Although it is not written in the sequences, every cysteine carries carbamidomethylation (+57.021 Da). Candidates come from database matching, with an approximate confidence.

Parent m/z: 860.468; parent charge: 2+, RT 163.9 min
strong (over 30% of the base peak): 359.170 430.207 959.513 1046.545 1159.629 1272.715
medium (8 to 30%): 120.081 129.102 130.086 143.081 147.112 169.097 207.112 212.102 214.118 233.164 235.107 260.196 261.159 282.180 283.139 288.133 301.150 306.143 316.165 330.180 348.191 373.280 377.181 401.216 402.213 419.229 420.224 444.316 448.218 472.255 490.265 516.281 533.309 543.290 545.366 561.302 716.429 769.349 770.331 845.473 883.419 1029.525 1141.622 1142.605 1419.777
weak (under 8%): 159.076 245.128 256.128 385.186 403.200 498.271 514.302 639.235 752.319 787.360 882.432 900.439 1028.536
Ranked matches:
  AAASFILSNEGNTALLK, 0.99
Modified residues: none; Chemical formula: C76H126N20O25; Share of listed intensity explained: 75%; Backbone bonds with an ion: 14 of 16; From protein: Importin-5 (kpnb3, B8JHR9)
Identified fragments: y10+ at 1046.545, y11+ at 1159.629, y12+ at 1272.715, b5-H2O+ at 430.207, y9+ at 959.513, int. ASF-H2O at 288.133, y7+ at 716.429, b5+ at 448.218, b2+ at 143.081, b4-H2O+ at 283.139, imm(F) at 120.081, y1+ at 147.112, y2+ at 260.196, y8+ at 845.473, b6+ at 561.302, b3+ at 214.118, a5+ at 420.224, b4+ at 301.150, y4+ at 444.316, int. SF at 235.107, y11-NH3+ at 1142.605, y3+ at 373.280, int. SFI at 348.191, int. AASF at 377.181, b6-H2O+ at 543.290, y1-H2O+ at 129.102, a6+ at 533.309, y10-NH3+ at 1029.525, y13+ at 1419.777, y5+ at 545.366, int. ASF at 306.143, int. FI-CO at 233.164, int. SFI-H2O at 330.180, int. ASFI at 419.229, y1-NH3+ at 130.086, int. FI at 261.159, int. SF-CO at 207.112, y11-H2O+ at 1141.622, y10-H2O+ at 1028.536, int. AS at 159.076

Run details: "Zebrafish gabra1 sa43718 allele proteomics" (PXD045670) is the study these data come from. The sample was sourced from Danio rerio. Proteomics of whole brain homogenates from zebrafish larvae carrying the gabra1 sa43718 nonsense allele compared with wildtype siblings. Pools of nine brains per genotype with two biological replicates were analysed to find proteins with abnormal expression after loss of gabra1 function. Recorded for this sample: material: whole brain homogenate. For digestion, trypsin was used. The data come from Q Exactive.